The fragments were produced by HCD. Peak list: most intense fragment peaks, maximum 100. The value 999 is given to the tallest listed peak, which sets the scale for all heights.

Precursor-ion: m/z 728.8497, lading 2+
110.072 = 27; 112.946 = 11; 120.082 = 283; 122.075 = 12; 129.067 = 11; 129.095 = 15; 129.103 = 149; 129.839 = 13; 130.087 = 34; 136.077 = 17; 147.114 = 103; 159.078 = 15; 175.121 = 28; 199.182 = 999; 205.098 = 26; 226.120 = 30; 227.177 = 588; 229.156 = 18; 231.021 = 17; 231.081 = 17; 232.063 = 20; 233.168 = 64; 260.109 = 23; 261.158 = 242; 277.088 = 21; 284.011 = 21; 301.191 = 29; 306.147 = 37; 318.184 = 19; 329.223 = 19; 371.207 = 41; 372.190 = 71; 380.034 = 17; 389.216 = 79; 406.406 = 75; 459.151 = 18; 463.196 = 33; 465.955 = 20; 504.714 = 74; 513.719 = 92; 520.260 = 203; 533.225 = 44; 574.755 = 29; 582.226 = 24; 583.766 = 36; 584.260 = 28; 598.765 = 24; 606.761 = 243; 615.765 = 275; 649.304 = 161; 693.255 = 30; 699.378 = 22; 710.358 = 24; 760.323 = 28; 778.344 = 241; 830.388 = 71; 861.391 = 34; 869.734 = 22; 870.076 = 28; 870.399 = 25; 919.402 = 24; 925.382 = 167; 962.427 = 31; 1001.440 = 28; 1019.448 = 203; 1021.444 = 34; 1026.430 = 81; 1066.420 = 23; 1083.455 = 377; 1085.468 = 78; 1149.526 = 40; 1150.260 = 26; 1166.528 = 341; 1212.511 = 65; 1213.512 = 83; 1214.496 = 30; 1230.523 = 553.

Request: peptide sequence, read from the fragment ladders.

The precursor at m/z 728.8497 with charge 2+ has a neutral mass of 1455.685 Da.

y series | from C-terminus | start H2O + H+ (19.018):
y1 147.114: +128.096 = K
y2 261.158: +114.044 = N
y3 389.216: +128.058 = Q
y4 520.260: +131.044 = M
y5 649.304: +129.044 = E
y6 778.344: +129.040 = E
y7 925.382: +147.038 = M(+15.99)
y8 1026.430: +101.048 = T
y9 1083.455: +57.025 = G
y10 1230.523: +147.068 = F
Beyond the last y ion, up to the whole peptide (MH+): 226.17 = perhaps L/I + L/I

That gives [gap 226.17]FGTM[+15.9949]EEMQNK; these steps do not settle the rest.

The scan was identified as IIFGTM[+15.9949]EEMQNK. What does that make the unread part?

226.17 = II (calculated 226.168)
The whole peptide comes to 1455.674 Da, against 1455.685 measured.

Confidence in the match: very strong
Peak assignments: 147.114 y1+; 261.158 y2+; 389.216 y3+; 520.260 y4+; 649.304 y5+; 778.344 y6+; 925.382 y7+; 463.196 y7++; 1026.430 y8+; 513.719 y8++; 1083.455 y9+; 1230.523 y10+; 615.765 y10++; 227.177 b2+; 129.103 y1-H2O+; 130.087 y1-NH3+; 371.207 y3-H2O+; 372.190 y3-NH3+; 962.427 y8-CH4SO+; 504.714 y8-H2O++; 1019.448 y9-CH4SO+; 1066.420 y9-NH3+; 533.225 y9-H2O++; 1166.528 y10-CH4SO+; 1212.511 y10-H2O+; 583.766 y10-CH4SO++; 606.761 y10-H2O++; 199.182 a2+; 159.078 int. GT; 205.098 int. FG; 260.109 int. MQ; 277.088 int. M[+15.9949]E; 306.147 int. FGT; 318.184 int. IFG; 120.082 Imm-F; 1213.512 y10-H2O+ M+1